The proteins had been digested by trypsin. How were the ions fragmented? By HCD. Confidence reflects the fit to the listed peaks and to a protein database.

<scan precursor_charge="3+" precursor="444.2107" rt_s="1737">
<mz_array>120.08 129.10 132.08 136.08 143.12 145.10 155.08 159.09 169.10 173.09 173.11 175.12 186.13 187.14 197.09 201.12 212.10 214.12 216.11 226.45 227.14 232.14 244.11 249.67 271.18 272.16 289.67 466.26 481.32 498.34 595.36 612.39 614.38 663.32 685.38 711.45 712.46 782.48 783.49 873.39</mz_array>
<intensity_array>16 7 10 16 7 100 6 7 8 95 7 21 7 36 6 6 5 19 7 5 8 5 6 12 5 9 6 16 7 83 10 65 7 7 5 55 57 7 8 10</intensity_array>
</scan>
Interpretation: TLGWDEYPHGR
Chance of being right: 50%
Runners-up: TIGWDEYPHGR, probability 50%
Ion assignments under the best match:
175.12	y1 +R
232.14	y2 +G
466.26	y4 +PH
873.39	y7 +DEY
272.16	b3 +TLG
187.14	a2
136.08	immonium Y
159.09	immonium W